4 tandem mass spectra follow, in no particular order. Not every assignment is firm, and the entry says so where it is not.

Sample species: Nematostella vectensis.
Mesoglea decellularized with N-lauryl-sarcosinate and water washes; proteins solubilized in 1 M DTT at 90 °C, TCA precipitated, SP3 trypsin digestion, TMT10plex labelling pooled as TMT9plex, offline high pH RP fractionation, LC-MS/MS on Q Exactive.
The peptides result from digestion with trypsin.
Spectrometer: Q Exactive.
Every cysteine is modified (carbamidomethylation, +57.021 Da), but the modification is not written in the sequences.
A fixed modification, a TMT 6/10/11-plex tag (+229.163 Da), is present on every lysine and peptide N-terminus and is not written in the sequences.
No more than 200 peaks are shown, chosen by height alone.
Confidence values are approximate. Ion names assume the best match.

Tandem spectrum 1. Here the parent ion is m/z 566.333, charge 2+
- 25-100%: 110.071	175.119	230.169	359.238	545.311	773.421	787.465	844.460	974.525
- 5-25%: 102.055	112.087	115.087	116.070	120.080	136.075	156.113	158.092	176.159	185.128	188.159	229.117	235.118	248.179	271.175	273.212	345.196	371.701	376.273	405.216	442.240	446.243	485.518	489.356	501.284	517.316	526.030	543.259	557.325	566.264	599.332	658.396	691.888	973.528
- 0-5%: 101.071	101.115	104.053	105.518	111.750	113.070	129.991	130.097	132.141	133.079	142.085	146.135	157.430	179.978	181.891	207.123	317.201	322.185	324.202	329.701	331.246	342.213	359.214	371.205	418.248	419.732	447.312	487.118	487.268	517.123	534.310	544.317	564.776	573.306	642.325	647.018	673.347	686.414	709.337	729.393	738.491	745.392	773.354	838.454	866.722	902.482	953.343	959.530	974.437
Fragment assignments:
- y_1, 175.119
- y_3, 359.238
- b_5, 773.421
- intact tag, 230.169
- b_3, 545.311
- b_6, 844.460
- y_7, 787.465
- b_1, 345.196
- y_1-NH3, 158.092
- b_4, 658.396
- b_2, 446.243
- imm(R-NH3), 112.087
- y_2-NH3, 271.175
- internal ID, 229.117
- precursor-H2O^2, 557.325
- internal AL, 185.128
- a_3, 517.316
- a_2, 418.248
- y_3-NH3, 342.213
- y_6, 686.414
- a_1, 317.201
Top candidate: DTVIDALR (strong)
Modified residues: only the fixed ones; Bond coverage: 7 of 7; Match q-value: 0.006; Precursor neutral mass: 1130.651 Da; Stretches of unproven order: none

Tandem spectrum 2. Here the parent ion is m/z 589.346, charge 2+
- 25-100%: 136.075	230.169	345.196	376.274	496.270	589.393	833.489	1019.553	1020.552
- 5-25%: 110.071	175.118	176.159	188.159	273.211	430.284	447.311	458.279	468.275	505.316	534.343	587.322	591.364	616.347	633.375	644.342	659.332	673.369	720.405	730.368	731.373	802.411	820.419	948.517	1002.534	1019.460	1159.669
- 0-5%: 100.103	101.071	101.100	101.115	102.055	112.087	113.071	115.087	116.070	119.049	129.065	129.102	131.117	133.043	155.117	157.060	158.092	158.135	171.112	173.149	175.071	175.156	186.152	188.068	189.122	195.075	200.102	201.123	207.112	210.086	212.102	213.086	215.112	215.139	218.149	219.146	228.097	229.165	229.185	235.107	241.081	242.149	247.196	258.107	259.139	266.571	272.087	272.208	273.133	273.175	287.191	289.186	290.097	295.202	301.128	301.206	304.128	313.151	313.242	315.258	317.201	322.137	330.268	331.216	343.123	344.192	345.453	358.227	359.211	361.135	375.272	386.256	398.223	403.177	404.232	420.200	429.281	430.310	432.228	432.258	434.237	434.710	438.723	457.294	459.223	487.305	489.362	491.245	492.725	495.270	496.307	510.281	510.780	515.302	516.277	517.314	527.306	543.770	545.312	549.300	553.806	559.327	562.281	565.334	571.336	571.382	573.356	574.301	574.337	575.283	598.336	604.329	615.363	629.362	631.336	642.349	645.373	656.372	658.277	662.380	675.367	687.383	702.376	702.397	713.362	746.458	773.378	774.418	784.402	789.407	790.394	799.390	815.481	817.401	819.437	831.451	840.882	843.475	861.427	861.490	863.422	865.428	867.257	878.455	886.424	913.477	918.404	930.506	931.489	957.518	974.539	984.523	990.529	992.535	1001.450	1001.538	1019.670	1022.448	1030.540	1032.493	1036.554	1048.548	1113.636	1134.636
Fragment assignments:
- intact tag, 230.169
- b_1, 345.196
- y_1, 376.274
- y_6, 833.489
- y_4, 591.364
- b_3, 587.322
- y_5, 720.405
- b_2, 458.279
- b_5, 731.373
- b_6, 802.411
- a_2, 430.284
- y_2, 447.311
- a_4, 616.347
- b_4, 644.342
- y_3, 534.343
- a_3, 559.327
- a_6, 774.418
- b_6-H2O, 784.402
- y_5-H2O, 702.397
- y_3-NH3, 517.314
- b_5-H2O, 713.362
- y_4-NH3, 574.337
- imm(E), 102.055
- y_6-H2O, 815.481
- y_4-H2O, 573.356
- a_1, 317.201
Top candidate: DIEGSAK (strong)
Modified residues: only the fixed ones; Bond coverage: 6 of 6; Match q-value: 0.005; Precursor neutral mass: 1176.677 Da; Stretches of unproven order: none

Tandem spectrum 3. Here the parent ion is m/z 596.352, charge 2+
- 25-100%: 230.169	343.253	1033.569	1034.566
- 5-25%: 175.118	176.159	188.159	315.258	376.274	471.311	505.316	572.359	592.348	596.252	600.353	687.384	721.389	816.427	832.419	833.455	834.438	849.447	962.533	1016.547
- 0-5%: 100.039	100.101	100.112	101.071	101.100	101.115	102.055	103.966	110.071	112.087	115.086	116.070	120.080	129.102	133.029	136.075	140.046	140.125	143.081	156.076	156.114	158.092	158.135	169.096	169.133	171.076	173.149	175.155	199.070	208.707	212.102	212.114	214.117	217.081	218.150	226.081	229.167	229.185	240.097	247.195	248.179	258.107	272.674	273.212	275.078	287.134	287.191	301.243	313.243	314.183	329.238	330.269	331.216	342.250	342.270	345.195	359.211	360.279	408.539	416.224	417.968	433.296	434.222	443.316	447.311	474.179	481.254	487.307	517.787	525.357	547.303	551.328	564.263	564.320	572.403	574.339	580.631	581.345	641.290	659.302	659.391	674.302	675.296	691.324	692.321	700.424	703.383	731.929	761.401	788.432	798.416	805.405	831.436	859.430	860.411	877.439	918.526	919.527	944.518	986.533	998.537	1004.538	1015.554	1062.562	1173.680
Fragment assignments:
- intact tag, 230.169
- b_1, 343.253
- y_6, 849.447
- y_1, 376.274
- y_3, 592.348
- a_1, 315.258
- b_4, 600.353
- b_3, 471.311
- y_4, 721.389
- b_6, 816.427
- y_2, 505.316
- y_6-NH3, 832.419
- b_5, 687.384
- a_4, 572.359
- y_6-H2O, 831.436
- a_6, 788.432
- a_3, 443.316
- y_4-H2O, 703.383
- a_5, 659.391
- b_6-H2O, 798.416
- internal AGE, 258.107
- y_3-H2O, 574.339
- imm(E), 102.055
- y_2-H2O, 487.307
- internal AGE-H2O, 240.097
- y_6-H2O^2, 416.224
Top candidate: LAGESEK (moderate)
Precursor neutral mass: 1190.689 Da

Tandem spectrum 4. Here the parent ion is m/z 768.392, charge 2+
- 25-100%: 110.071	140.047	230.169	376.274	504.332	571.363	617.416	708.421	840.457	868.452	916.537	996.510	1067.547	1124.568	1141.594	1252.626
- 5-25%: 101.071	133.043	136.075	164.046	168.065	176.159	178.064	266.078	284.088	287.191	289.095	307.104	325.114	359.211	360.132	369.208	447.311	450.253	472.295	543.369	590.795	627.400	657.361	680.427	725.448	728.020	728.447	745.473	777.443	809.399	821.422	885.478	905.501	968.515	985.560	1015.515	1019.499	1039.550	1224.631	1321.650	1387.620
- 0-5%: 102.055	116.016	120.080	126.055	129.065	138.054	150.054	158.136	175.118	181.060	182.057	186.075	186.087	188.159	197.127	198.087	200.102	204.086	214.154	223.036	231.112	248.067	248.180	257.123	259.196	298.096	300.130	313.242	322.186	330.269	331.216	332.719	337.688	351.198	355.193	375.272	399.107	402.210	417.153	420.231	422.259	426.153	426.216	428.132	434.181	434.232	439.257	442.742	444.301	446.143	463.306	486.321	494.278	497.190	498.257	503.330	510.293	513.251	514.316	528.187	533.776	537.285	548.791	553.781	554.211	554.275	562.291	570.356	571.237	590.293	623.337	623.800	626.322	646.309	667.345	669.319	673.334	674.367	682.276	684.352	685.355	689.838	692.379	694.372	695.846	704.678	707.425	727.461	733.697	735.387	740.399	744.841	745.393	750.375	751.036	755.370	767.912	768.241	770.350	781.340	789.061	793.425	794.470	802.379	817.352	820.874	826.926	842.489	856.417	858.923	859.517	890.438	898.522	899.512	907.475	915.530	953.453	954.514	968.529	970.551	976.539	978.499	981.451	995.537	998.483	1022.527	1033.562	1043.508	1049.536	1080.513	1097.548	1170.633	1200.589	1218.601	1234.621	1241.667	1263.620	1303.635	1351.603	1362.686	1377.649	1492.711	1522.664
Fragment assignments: nothing assigned
Top candidate: no reliable match
Precursor neutral mass: 1534.769 Da